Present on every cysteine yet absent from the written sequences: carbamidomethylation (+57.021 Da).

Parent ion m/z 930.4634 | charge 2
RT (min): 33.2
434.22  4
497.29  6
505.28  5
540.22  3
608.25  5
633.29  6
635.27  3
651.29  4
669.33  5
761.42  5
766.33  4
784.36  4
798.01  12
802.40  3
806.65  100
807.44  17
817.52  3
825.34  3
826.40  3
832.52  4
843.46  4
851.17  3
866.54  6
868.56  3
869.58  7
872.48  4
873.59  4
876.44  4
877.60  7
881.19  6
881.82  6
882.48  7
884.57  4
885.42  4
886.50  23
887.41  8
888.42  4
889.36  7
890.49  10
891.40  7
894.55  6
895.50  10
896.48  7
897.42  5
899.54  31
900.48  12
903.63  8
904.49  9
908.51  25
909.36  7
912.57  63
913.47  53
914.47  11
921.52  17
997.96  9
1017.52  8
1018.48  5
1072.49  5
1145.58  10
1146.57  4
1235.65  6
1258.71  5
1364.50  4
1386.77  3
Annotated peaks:
434.22,y4
505.28,y5
633.29,y6
761.42,y7
889.36,y8
1017.52,y9
1145.58,y10
1258.71,y11
1386.77,y12
806.65,y14++
843.46,b7
872.48,y8-NH3
825.34,b7-H2O
826.40,b7-NH3
921.52,parent-H2O++
1018.48,y9 iso1
1146.57,y10 iso1
Candidates:
- FTPQQLQQQQQAGAMR [confident, 99%]
Mods: none | Chemical formula: C78H126N26O25S | Theoretical neutral mass: 1858.9108 Da | Error: +0.8 ppm | Intensity explained: 29% | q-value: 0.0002 | Species: Chlamydomonas reinhardtii | Measured neutral mass: 1858.912 Da

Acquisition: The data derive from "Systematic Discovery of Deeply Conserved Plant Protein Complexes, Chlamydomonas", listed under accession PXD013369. Taxon: Chlamydomonas reinhardtii. Sample conditions: run type: fraction series; material: whole cells; fraction: 50. Digested with trypsin. Fragmentation | CID. Fragment masses are of low resolution, good to about 0.5 m/z.